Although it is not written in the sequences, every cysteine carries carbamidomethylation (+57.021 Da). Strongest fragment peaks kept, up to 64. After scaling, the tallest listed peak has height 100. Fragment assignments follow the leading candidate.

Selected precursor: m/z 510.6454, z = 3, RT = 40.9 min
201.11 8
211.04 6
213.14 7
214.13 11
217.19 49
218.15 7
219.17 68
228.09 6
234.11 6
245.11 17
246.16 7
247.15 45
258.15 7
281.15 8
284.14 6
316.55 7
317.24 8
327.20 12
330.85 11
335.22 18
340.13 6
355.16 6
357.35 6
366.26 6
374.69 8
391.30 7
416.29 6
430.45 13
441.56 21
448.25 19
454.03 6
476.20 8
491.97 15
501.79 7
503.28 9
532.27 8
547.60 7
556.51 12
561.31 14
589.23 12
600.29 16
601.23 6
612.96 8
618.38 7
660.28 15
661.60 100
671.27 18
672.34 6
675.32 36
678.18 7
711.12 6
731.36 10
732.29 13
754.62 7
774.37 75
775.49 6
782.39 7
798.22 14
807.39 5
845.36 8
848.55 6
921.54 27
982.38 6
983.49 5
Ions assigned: y7 = 671.27, y6 = 600.29, b7 or y14++ = 660.28, b9++ = 430.45, y12++ = 556.51, b6 = 589.23, b7++ = 330.85, b8 = 731.36, y3 = 317.24, b5 = 476.20, y8-NH3 = 782.39, y7 iso1 = 672.34, y2-H2O = 228.09, b2 = 211.04, y6 iso1 = 601.23, b8++ = 366.26
Possible sequences:
- PLHAGLAAQAGLLAVK (90%)
Elemental formula: C70H120N20O18; Monoisotopic mass: 1528.9089 Da; Error: +3.5 ppm; Explained intensity: 17%; Cleavages seen: 9 of 15; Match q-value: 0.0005; Protein: Uncharacterized protein YxeQ (yxeQ, P54956); Position in protein: 200-215; Species: Bacillus subtilis

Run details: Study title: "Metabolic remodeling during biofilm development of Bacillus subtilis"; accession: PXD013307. Taxon: Bacillus subtilis subsp. subtilis NCIB 3610 = ATCC 6051 = DSM 10. Protease for the digest: trypsin. Fragmentation type: HCD. MS2 resolution: low (0.5 m/z tolerance).